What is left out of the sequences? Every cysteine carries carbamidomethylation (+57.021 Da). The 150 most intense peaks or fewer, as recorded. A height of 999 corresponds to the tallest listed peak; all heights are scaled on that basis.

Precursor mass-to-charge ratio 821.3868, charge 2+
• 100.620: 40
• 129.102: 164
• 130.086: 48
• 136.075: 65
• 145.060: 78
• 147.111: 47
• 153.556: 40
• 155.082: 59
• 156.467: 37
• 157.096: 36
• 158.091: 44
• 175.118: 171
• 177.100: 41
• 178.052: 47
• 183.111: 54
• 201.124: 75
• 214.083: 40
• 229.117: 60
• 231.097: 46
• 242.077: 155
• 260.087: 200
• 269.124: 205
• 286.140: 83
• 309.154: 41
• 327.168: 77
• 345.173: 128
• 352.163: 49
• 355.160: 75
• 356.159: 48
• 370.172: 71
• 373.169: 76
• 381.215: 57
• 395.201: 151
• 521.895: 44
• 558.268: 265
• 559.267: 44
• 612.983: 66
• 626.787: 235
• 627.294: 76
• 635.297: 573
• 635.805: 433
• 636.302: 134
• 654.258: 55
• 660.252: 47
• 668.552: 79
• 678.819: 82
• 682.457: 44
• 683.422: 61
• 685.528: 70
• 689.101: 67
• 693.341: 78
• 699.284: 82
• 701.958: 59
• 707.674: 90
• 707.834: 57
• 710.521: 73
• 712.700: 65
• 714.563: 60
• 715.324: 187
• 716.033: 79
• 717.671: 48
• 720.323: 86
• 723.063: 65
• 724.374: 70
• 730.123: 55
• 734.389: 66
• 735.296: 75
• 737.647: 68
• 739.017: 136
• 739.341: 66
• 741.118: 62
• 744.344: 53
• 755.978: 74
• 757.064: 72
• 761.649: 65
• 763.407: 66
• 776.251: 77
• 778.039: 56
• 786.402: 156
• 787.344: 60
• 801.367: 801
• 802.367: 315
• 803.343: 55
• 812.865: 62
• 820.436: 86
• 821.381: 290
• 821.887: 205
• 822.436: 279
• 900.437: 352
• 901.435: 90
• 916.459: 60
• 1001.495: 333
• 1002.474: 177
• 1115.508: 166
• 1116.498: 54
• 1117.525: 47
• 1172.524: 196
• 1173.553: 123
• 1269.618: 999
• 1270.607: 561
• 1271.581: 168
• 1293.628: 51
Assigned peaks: 175.12 -> y1 +R, 395.20 -> y3 +GY, 558.27 -> y4 +Y, 744.34 -> y5 +W, 801.37 -> y6 +G, 900.44 -> y7 +V, 1001.50 -> y8 +T, 1115.51 -> y9 +N, 1172.52 -> y10 +G, 1269.62 -> y11 +P, 635.30 -> y11(2+), 678.82 -> y12(2+) +S, 229.12 -> b2 +LN(+0.98), 286.14 -> b3 +G, 373.17 -> b4 +S, 158.09 -> y1-NH3, 626.79 -> y11-NH3(2+), 355.16 -> b4-H2O, 201.12 -> a2, 345.17 -> a4, 812.87 -> prec-NH3(2+), 821.38 -> prec(2+), 129.10 -> VG-CO internal, 145.06 -> GS internal, 155.08 -> PG internal, 157.10 -> VG internal, 242.08 -> N(+0.98)GS-H2O internal, 260.09 -> N(+0.98)GS internal, 269.12 -> PGN internal, 370.17 -> PGNT internal, 136.08 -> immonium Y, 559.27 -> y4 iso1, 627.29 -> y11-NH3(2+) iso1, 635.81 -> y11(2+) iso1, 636.30 -> y11(2+) iso2, 802.37 -> y6 iso1, 821.89 -> prec(2+) iso1, 901.44 -> y7 iso1
Shortlist: {"LN(+0.98)GSPGNTVGWYGYR": "98%"}
Elemental formula: C74H104N20O23; Matched intensity: 60%; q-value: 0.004; Order not fixed by the main ion series: L1-N2, G13-Y14

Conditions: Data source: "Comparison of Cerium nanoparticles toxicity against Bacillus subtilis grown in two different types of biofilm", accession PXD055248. The sample originates from Bacillus subtilis. Recorded for this sample: strain: NCIB3610. The protease used was trypsin. The spectra were recorded on Q Exactive.